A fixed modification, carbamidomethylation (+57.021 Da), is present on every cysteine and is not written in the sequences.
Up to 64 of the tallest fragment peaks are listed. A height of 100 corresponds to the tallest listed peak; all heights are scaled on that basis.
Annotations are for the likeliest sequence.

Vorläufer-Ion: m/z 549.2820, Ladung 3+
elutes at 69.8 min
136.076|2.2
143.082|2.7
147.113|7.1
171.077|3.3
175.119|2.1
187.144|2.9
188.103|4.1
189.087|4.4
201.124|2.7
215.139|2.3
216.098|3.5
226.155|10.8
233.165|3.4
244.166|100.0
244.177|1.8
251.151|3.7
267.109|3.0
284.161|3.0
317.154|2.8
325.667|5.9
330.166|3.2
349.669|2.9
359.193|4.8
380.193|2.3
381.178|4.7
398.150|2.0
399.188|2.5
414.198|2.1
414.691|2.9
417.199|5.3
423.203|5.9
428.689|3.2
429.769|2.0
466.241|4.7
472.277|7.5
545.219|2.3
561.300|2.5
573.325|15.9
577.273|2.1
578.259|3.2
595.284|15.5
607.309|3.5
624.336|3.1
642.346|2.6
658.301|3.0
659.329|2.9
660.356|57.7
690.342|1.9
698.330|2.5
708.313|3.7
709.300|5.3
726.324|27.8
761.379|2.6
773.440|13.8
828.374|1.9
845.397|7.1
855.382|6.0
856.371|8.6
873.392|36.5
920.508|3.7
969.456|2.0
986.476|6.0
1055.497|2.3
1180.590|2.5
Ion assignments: y1+ +K (147.113), y2+ +P (244.166), y3+ +D (359.193), y4+ +L (472.277), y5+ +T (573.325), y6+ +S (660.356), y7+ +L (773.440), y8+ +F (920.508), y10+ +EM (1180.590), y11++ +H (659.329), b2+ +NT (216.098), b4+ +IH (466.241), b5+ +E (595.284), b6+ +M (726.324), b7+ +F (873.392), b8+ +L (986.476), y2-H2O+ (226.155), y6-H2O+ (642.346), b5-H2O+ (577.273), b5-NH3+ (578.259), b6-H2O+ (708.313), b6-NH3+ (709.300), b7-H2O+ (855.382), b7-NH3+ (856.371), b7-NH3++ (428.689), b8-NH3+ (969.456), b9-H2O+ (1055.497), a2+ (188.103), a6+ (698.330), a7+ (845.397), internal ST-H2O (171.077), internal TI-CO (187.144), internal ST (189.087), internal LS (201.124), internal TI (215.139), internal IH (251.151), internal HE (267.109), internal TLD (330.166), internal IHE (380.193), internal HEM (398.150), internal STLD (417.199), internal HEMF (545.219)
Call: NTIHEMFLSTLDPK (0.99)
Mods: none
Molecular formula: C73H116N18O23S
Calculated monoisotopic mass: 1644.8181 Da
Matched intensity: 86%
Bonds covered: 12 of 13
Precursor neutral mass: 1644.824 Da

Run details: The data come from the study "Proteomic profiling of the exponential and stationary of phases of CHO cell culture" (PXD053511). The biological source of the sample is Cricetulus griseus. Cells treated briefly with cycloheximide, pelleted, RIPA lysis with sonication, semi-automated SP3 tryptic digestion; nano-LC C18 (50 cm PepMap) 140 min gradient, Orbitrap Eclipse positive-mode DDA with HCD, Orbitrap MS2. The sample: strain: CHO-K1GS (non-antibody producing); material: cell pellet; medium: CD FortiCHO with 4 mM L-glutamine; treatment: cycloheximide before harvest; dose: 100 µg/ml for 5 min; time: 96 h (exponential phase). Peptides were generated by digestion with trypsin. Fragmentation was carried out by HCD, with Orbitrap Eclipse as the instrument.